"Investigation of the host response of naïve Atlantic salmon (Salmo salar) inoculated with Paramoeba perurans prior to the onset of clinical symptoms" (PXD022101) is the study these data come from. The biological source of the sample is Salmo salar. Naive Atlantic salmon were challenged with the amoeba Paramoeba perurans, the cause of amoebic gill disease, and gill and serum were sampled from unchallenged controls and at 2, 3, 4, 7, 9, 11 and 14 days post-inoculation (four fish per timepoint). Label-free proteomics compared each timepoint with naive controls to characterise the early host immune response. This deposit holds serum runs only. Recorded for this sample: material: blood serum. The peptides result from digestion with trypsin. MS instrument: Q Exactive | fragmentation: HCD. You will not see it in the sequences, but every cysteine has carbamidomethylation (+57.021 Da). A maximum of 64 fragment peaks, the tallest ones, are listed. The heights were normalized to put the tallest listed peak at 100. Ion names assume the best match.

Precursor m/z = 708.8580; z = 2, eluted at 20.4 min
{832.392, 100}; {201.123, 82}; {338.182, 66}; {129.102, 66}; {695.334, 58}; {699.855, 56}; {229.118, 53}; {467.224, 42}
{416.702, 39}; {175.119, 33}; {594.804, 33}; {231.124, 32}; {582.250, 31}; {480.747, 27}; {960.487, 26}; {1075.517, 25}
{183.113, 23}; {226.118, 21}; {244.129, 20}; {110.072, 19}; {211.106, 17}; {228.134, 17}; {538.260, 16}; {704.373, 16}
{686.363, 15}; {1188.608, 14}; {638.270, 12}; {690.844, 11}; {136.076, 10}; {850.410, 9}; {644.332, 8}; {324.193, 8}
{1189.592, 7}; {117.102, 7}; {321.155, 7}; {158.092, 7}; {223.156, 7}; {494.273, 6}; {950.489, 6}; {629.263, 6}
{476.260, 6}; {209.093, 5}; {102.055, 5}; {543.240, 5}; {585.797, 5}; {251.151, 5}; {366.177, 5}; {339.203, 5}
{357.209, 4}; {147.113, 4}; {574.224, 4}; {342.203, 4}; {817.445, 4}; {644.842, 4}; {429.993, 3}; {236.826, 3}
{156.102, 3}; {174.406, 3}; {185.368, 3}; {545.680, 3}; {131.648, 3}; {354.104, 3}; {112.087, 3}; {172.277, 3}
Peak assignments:
102.055 a1
110.072 H immonium
112.087 R-NH3 immonium
136.076 Y immonium
158.092 y1-NH3
175.119 y1
201.123 a2
211.106 b2-H2O
223.156 HI-CO internal
229.118 b2
244.129 DK internal
251.151 HI internal
321.155 y2-NH3
324.193 b3-H2O
338.182 y2
342.203 b3
366.177 HID internal
416.702 y6²⁺
467.224 y3
480.747 y7²⁺
494.273 LDKH internal
538.260 y8²⁺
582.250 y4
585.797 y9-H2O²⁺
594.804 y9²⁺
644.332 y10²⁺
695.334 y5
699.855 precursor-H2O²⁺
704.373 b6-H2O
832.392 y6
950.489 b8
960.487 y7
1075.517 y8
1188.608 y9
ID: EVLDKHIDEYR (prob. 0.99)
Modified residues: none
Theoretical neutral mass: 1415.7045 Da
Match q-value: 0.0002
Protein match: Apolipoprotein A-I (APOA1, B5XBH3)
Position in protein: 126-136
Taxon: Salmo salar